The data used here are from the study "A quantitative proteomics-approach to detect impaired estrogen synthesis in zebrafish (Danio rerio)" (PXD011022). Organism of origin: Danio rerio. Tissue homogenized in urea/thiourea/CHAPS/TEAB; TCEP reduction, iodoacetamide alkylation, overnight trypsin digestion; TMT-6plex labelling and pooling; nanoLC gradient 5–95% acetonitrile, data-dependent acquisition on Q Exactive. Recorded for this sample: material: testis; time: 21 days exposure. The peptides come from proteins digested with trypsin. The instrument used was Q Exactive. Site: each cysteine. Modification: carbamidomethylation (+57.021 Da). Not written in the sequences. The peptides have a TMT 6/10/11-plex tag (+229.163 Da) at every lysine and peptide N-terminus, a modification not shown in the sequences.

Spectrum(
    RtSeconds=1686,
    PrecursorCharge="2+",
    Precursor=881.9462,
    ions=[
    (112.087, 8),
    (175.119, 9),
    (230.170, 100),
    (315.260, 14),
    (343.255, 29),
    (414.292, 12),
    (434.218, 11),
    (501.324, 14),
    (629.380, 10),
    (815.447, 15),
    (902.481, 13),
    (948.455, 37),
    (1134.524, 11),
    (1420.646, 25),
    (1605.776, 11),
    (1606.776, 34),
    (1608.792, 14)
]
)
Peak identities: y(1) +R 175.119, y(4) +AMG 434.218, y(9) 948.455, y(11) +AD 1134.524, y(14) +ASQ 1420.646, b(1) +I 343.255, b(2) +A 414.292, b(3) +S 501.324, b(4) +Q 629.380, b(6) +AD 815.447, b(7) +S 902.481, a(1) 315.260, immonium R-NH3 112.087, whole tag 230.170
Match: IASQADSIGQEAMGR [very high, 99%]
Modified residues: only the fixed ones
Formula: C69[13C]4H124N21[15N]O26S
Calculated monoisotopic mass: 1761.8882 Da
Precursor error: -5.9 ppm
Matched intensity: 84%
Backbone bonds with an ion: 8 of 14
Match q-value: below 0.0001
Protein: Hemoglobin, alpha adult 2 isoform X1 (hbaa2, A0AC58IQ12)
Location: 50-64
Taxon: Danio rerio
Precursor neutral mass: 1761.878 Da
Order taken from the database: A5-D6, I8-E11, A12-G14